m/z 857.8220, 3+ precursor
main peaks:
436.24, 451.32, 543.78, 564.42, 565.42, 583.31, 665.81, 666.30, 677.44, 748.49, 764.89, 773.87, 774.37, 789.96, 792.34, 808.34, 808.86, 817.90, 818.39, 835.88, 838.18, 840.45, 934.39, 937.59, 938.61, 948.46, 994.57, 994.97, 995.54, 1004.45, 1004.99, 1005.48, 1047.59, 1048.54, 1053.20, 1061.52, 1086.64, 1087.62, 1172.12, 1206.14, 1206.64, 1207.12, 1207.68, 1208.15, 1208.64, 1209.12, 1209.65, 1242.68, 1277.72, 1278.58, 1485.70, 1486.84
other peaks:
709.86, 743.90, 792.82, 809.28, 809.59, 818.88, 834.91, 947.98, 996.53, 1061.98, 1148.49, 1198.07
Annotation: 451.32 -> y1, 564.42 -> y2, 677.44 -> y3, 840.45 -> y4, 937.59 -> y5, 994.57 -> y6, 1485.70 -> y10, 743.90 -> y10²⁺, 994.97 -> y12²⁺, 583.31 -> b2, 1086.64 -> b4, 543.78 -> b4²⁺, 665.81 -> b6²⁺, 709.86 -> b7²⁺, 817.90 -> b9²⁺, 948.46 -> b11²⁺, 1004.99 -> b12²⁺, 1061.52 -> b13²⁺, 808.86 -> b9-H2O²⁺, 565.42 -> y2 M+1, 1087.62 -> b4 M+1, 1486.84 -> y10 M+1
Leading candidate: (tmtpro)-YDK(tmtpro)APFSC(cam)GPYILK(tmtpro) (confidence 0.99)
Mods: a TMTpro tag on the N-terminus, a TMTpro tag on K3, carbamidomethylation on C8 and a TMTpro tag on K14
Molecular formula: C102[13C]21H190N20[15N]6O30S
Mass error: +2.1 ppm
Matched intensity: 32%
Backbone bonds with an ion: 10 of 13
Order not fixed by the main ion series: Y1-D2, K3-A4, P5-F6

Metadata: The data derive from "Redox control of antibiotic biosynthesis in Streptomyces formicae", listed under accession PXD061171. The sample comes from Streptomyces formicae. Recorded for this sample: material: whole-cell biomass; medium: SFM agar; time: 5 days growth. Cleaved with trypsin. Acquisition details: instrument Orbitrap Eclipse, fragmentation CID. Fragment masses are of low resolution, good to about 0.5 m/z.